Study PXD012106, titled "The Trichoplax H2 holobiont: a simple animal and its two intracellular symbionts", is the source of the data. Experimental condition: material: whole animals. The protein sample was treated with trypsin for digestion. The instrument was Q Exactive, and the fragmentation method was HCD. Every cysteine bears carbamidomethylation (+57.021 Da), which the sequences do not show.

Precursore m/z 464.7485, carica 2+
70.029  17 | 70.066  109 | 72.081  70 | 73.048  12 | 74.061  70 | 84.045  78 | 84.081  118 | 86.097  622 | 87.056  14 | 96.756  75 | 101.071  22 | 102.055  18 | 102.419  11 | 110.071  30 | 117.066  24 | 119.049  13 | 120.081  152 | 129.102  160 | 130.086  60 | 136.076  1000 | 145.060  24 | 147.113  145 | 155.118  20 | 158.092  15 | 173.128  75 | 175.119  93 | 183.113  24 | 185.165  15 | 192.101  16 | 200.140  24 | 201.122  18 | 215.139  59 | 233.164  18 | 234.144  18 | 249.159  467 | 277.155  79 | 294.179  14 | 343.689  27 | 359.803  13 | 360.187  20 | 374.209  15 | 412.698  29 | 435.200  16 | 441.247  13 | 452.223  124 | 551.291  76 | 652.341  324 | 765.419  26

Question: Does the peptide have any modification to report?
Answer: None to report.

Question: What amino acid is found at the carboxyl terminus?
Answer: Arginine (R)

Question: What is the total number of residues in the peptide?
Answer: Peptide length = 7 residues.

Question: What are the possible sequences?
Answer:
1) YLTVYNR [98%]

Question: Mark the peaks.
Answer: 72.08 V immonium, 74.06 T immonium, 86.10 L/I immonium, 87.06 N immonium, 136.08 Y immonium, 158.09 y(1)-NH3+, 173.13 internal TV-CO, 175.12 y(1)+, 183.11 internal TV-H2O, 201.12 internal TV, 215.14 internal LT, 249.16 a(2)+, 277.16 b(2)+, 360.19 b(3)-H2O+, 374.21 y(6)-H2O++, 435.20 y(3)-NH3+, 452.22 y(3)+, 551.29 y(4)+, 652.34 y(5)+, 765.42 y(6)+

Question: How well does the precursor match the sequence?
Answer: Since the calculated m/z is 464.7480, the error works out to +1.1 ppm.